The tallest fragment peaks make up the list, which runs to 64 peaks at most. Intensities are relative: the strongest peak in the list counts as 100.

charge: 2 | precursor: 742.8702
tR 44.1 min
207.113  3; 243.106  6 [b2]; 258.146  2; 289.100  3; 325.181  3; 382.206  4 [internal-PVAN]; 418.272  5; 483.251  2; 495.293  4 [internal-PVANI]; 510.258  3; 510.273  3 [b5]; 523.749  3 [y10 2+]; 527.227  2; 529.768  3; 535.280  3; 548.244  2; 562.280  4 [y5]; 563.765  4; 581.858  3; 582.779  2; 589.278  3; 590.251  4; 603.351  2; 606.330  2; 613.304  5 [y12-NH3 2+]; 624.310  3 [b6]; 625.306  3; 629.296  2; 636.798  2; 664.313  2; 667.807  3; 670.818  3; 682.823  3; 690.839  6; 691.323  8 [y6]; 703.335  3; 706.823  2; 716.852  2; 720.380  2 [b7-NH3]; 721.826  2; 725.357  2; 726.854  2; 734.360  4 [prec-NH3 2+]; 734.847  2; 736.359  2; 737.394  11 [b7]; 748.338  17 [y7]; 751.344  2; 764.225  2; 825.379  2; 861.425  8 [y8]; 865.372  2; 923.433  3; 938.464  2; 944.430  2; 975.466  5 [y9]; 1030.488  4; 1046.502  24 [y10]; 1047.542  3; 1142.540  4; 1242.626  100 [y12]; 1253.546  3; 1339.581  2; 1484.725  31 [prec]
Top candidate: NQPVANIGEAMQGR
Est. probability: 99%
Alternative assignments: -
PTMs: none | Monoisotopic mass: 1483.7202 Da | Matched intensity: 67% | Cleavages seen: 7 of 13 | From protein: TonB-linked outer membrane protein, SusC/RagA family (SAMN05444388_1266, A0A1M5W982) | Protein positions: 157-170 | Neutral mass: 1483.726 Da

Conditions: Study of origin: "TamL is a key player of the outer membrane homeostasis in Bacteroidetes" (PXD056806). The sample originates from Flavobacterium johnsoniae. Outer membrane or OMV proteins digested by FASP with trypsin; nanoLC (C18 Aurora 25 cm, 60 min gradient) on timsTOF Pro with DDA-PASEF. The sample: medium: CYE medium. Proteins were digested with trypsin. Source instrument: timsTOF Pro.